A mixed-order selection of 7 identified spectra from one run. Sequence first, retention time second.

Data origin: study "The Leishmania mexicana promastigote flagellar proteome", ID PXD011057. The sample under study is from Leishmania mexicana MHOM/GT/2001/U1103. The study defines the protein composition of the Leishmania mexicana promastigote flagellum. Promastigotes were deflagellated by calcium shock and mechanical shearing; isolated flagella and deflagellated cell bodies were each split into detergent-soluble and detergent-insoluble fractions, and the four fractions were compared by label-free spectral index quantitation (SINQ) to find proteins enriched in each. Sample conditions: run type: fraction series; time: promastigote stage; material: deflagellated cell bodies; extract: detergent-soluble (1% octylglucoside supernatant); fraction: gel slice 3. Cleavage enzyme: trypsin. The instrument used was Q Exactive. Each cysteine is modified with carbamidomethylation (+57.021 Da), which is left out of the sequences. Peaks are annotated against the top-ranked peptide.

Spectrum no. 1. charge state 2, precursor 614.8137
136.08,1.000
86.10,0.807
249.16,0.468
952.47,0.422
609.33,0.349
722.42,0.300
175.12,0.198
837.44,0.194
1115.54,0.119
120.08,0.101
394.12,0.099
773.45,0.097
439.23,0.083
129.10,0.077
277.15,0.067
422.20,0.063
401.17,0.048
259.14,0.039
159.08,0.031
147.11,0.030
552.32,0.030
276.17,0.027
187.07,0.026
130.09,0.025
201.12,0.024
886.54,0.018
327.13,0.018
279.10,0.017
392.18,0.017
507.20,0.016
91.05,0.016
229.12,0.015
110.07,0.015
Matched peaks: y1 +R = 175.12; y2 +T = 276.17; y3 +Y = 439.23; y4 +I = 552.32; y5 +G = 609.33; y6 +L = 722.42; y7 +D = 837.44; y8 +D = 952.47; y9 +Y = 1115.54; b2 +LY = 277.15; b3 +D = 392.18; b4 +D = 507.20; y3-NH3 = 422.20; a2 = 249.16; internal DL-CO = 201.12; internal DL = 229.12; internal YD = 279.10; internal YDD = 394.12; internal DDLG = 401.17; imm(L/I) = 86.10; imm(Y) = 136.08
Suggested sequence: LYDDLGIYTR (0.99)
Retention time: 34.2 min

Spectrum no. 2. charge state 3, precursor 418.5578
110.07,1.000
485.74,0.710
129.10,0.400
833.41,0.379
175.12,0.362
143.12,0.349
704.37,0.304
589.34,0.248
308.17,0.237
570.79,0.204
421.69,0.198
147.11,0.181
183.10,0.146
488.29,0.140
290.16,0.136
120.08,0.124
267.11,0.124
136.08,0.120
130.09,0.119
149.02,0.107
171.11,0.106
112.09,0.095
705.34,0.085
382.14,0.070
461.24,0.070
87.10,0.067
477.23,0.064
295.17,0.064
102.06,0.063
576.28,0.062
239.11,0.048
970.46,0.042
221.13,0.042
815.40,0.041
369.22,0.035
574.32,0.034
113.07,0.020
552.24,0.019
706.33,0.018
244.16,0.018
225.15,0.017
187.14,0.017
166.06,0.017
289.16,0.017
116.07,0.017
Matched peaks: y1 +K = 147.11; y4 +ANR = 488.29; y5 +T = 589.34; y5^2+ = 295.17; y6 +D = 704.37; y7 +E = 833.41; y8 +H = 970.46; y8^2+ = 485.74; y10^2+ +GI = 570.79; b2 +LG = 171.11; y1-H2O = 129.10; y1-NH3 = 130.09; y7-H2O = 815.40; y8-NH3^2+ = 477.23; a2 = 143.12; internal HE-CO = 239.11; internal HE = 267.11; internal GIH = 308.17; internal HED = 382.14; imm(E) = 102.06; imm(H) = 110.07; imm(R-NH3) = 112.09
Suggested sequence: LGIHEDTANRK (0.99)
Retention time: 20.2 min

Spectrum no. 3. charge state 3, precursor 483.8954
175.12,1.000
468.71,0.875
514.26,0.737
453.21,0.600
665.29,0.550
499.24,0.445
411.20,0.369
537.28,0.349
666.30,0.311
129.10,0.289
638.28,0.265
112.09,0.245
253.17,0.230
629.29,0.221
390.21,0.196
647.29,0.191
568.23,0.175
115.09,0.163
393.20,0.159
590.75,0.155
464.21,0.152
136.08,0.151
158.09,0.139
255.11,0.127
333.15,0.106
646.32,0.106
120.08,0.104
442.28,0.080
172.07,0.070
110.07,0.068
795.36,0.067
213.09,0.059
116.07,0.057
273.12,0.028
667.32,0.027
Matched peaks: y1 +R = 175.12; y3 +YD = 453.21; y4 +D = 568.23; y5 +P = 665.29; y5^2+ = 333.15; y6^2+ +R = 411.20; y7^2+ +D = 468.71; y9^2+ +ED = 590.75; b4 = 514.26; b5 +D = 629.29; b6^2+ +R = 393.20; b8^2+ +PD = 499.24; b10^2+ +YD = 638.28; y1-NH3 = 158.09; y2-NH3 = 273.12; b2-NH3 = 253.17; internal PD = 213.09; imm(R-NH3) = 112.09; imm(Y) = 136.08
Suggested sequence: LREDDRPDYDR (0.99)
Retention time: 21.7 min

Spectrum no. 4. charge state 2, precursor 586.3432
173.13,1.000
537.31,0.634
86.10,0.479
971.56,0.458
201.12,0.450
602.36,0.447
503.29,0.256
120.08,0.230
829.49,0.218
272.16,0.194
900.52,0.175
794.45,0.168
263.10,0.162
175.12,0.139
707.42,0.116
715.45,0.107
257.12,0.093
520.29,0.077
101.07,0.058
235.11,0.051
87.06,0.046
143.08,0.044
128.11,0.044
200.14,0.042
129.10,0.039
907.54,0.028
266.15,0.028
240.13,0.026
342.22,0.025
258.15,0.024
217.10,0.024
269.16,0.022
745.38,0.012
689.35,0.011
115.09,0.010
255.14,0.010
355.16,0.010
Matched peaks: y1 +R = 175.12; y5 = 503.29; y6 +V = 602.36; y7 +I = 715.45; y8 +N = 829.49; y9 +A = 900.52; y10 +A = 971.56; b2 +TV = 201.12; b3 +A = 272.16; y3-NH3 = 342.22; a2 = 173.13; internal AA-CO = 115.09; internal AA = 143.08; internal GSL-H2O = 240.13; internal AAN = 257.12; internal GSL = 258.15; imm(L/I) = 86.10; imm(N) = 87.06
Suggested sequence: TVAANIVGSLAR (0.99)
Likely co-fragmented peptide: FDLSGIPPAPR [z=2] - b2 = 263.10; y5 = 537.31; y7 = 707.42; y8 = 794.45; y9 = 907.54
Retention time: 33.0 min

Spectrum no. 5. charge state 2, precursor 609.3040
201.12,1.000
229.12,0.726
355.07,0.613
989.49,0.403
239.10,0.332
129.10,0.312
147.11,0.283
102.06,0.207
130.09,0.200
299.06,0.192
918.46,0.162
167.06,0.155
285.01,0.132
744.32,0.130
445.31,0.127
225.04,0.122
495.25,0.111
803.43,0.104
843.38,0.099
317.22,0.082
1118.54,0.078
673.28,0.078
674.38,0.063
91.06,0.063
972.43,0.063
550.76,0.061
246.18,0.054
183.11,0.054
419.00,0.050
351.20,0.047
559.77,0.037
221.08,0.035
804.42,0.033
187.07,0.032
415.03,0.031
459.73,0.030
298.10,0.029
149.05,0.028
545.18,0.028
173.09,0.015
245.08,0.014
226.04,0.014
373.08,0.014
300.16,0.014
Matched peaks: y1 +K = 147.11; y2 +V = 246.18; y3 +A = 317.22; y4 +K = 445.31; y6 +ND = 674.38; y7 +E = 803.43; y8 +D = 918.46; y8^2+ = 459.73; y9 +A = 989.49; y9^2+ = 495.25; y10 +E = 1118.54; y10^2+ = 559.77; b2 +VE = 229.12; b3 +A = 300.16; b9 = 972.43; y1-H2O = 129.10; y1-NH3 = 130.09; y10-H2O^2+ = 550.76; a2 = 201.12; internal AD = 187.07; internal DE = 245.08; imm(E) = 102.06
Suggested sequence: VEADENDKAVK (0.99)
Retention time: 18.1 min

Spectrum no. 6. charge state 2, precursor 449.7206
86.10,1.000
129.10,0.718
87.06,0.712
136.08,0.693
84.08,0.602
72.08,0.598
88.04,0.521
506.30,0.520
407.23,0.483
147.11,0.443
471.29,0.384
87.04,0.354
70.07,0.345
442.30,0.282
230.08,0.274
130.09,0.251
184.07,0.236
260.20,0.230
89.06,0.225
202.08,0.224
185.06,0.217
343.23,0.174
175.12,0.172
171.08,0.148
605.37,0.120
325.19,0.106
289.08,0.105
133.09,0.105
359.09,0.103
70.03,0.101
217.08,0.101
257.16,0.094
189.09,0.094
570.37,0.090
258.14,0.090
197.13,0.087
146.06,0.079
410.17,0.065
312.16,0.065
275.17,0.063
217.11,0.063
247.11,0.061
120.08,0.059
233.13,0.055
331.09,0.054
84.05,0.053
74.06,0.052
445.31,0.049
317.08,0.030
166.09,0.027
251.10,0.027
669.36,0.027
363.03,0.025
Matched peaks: y1 +K = 147.11; y2 +L = 260.20; y3 +M[Oxidation] = 407.23; y4 +V = 506.30; y5 +Y = 669.36; b2 +ND = 230.08; y1-H2O = 129.10; y1-NH3 = 130.09; y3-CH4SO = 343.23; y4-CH4SO = 442.30; y5-CH4SO = 605.37; a1 = 87.06; a2 = 202.08; internal VM[Oxidation] = 247.11; internal YVM[Oxidation] = 410.17; imm(V) = 72.08; imm(K-NH3) = 84.08; imm(L/I) = 86.10; imm(D) = 88.04; imm(Y) = 136.08
Suggested sequence: NDYVM[Oxidation]LK (0.98)
Retention time: 25.6 min

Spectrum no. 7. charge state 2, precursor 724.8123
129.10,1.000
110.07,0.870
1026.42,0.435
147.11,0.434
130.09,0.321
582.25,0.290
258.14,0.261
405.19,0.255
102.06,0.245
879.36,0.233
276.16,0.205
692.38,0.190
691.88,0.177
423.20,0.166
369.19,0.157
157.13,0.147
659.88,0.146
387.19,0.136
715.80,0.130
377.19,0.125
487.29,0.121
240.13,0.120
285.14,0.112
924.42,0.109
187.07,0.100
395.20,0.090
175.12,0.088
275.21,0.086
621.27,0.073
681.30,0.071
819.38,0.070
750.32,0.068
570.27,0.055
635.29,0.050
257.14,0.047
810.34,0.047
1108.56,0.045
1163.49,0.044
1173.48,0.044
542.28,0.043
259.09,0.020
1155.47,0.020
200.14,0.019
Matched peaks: y1 +K = 147.11; y2 +E = 276.16; y5 +SEE = 621.27; y6 +E = 750.32; y7 +E = 879.36; y8 +F = 1026.42; y9 +H = 1163.49; y9^2+ = 582.25; b2 +EG = 187.07; b4 +VH = 423.20; b5 +F = 570.27; b10 = 1173.48; y1-H2O = 129.10; y1-NH3 = 130.09; y3-H2O = 387.19; b6-H2O = 681.30; b7-H2O = 810.34; b10-H2O = 1155.47; a1 = 102.06; a3 = 258.14; a4 = 395.20; a5 = 542.28; precursor-H2O^2+ = 715.80; internal HF-CO = 257.14; internal EE = 259.09; internal HF = 285.14; imm(H) = 110.07
Suggested sequence: EGVHFEESEEEK (0.99)
Retention time: 24.2 min